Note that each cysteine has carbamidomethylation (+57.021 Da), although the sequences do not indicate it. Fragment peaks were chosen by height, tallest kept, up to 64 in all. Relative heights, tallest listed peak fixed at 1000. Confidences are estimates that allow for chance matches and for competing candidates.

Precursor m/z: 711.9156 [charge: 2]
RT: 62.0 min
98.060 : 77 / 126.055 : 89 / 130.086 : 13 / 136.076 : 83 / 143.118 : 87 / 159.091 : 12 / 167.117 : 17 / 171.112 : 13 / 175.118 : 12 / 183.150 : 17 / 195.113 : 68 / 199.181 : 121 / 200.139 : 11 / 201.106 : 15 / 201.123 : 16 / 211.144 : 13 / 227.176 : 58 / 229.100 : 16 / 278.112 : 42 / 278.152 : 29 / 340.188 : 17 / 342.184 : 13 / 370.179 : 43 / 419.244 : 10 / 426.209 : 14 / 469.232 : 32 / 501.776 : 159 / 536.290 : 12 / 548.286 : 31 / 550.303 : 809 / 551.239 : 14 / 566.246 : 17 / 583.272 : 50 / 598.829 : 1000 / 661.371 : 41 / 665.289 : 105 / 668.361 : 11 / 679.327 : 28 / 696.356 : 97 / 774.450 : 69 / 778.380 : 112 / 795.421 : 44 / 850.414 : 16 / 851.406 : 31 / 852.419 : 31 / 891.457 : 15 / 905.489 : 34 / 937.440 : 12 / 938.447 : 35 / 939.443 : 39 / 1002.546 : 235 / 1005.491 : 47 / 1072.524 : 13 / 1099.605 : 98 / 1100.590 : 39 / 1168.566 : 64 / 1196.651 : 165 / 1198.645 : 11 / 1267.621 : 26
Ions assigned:
167.117 PP-CO internal
175.118 y1
183.150 IP-CO internal
195.113 PP internal
199.181 a2
201.106 PM-CO internal
211.144 IP internal
227.176 b2
229.100 PM internal
342.184 PML internal
419.244 y3
501.776 y8²⁺
536.290 PPPML internal
548.286 y4
550.303 y9²⁺
598.829 y10²⁺
661.371 y5
774.450 y6
905.489 y7
1002.546 y8
1099.605 y9
1196.651 y10
Sequence: IIPPPMLIEMLR 0.99
Modifications: none; Chemical formula: C66H115N15O15S2; Monoisotopic mass: 1421.8139 Da; Precursor mass error: +2.0 ppm; Intensity explained: 68%; Bonds covered: 9 of 11; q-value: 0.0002; From protein: Glycerol-3-phosphate dehydrogenase [NAD(+)] (NEZAVI_LOCUS13055, A0A9P0HMN7); Location: 335-346; Organism: Nezara viridula; Precursor neutral mass: 1421.817 Da; Residues whose order the peaks leave open: M10-L11

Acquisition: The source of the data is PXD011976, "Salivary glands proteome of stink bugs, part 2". Material from Nezara viridula was analysed. Recorded for this sample: material: salivary glands; sex and stage: mature female; extract: soluble protein extract, trypsin digest. Protein digestion was performed with trypsin. Source instrument: Q Exactive Plus.